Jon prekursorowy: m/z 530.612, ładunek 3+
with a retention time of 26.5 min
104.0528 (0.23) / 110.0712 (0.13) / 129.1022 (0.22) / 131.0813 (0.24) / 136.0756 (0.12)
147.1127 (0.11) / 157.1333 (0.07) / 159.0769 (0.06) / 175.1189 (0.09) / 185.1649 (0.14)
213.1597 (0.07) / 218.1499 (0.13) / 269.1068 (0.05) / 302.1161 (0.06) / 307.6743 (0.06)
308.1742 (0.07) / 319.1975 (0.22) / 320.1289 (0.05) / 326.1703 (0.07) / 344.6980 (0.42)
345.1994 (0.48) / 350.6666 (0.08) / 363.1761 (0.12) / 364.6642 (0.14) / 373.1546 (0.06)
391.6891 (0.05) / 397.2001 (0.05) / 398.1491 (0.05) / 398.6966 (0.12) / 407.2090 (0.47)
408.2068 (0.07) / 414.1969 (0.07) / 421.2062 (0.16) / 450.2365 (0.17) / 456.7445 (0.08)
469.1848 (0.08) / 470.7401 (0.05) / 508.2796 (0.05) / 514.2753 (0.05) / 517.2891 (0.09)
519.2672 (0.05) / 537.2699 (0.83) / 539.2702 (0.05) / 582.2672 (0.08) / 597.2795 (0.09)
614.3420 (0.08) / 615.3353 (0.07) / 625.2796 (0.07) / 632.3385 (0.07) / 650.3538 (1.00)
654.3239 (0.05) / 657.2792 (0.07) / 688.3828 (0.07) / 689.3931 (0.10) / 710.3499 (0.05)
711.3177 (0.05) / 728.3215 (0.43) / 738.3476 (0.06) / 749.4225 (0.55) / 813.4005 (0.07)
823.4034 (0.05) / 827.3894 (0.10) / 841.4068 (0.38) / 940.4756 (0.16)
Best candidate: MKHMEAIVLSMTAK
Match confidence: 0.99
Modified residues: none
Calculated mass: 1588.8139 Da
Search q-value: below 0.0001
Protein's organism: Akkermansia muciniphila
Stretches of unproven order: M1-H3, M4-E5
Ion assignments:
mz,ion
104.05,M immonium
110.07,H immonium
129.10,y1-H2O
147.11,y1
185.16,int IV-CO
213.16,int IV
218.15,y2
269.11,int HM
302.12,int SMT-H2O
319.20,y3
320.13,int SMT
364.66,b6^2
397.20,b3
398.15,int HME
421.21,b7^2
450.24,y4
469.18,int HMEA
470.74,b8^2
537.27,y5
632.34,y6-H2O
650.35,y6
657.28,b5
728.32,b6
749.42,y7
841.41,b7
940.48,b8

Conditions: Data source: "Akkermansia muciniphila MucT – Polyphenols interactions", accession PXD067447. Origin (species): Akkermansia muciniphila ATCC BAA-835. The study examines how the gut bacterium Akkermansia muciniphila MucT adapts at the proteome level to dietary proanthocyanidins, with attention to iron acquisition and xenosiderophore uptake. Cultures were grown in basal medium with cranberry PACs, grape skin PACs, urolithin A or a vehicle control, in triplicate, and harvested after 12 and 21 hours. Sample details: strain: MucT (ATCC BAA-835); material: cells; medium: basal medium; treatment: vehicle control; time: 21 h. The sample was digested using trypsin. Instrument used: Orbitrap Exploris 480. Fragmentation used: HCD.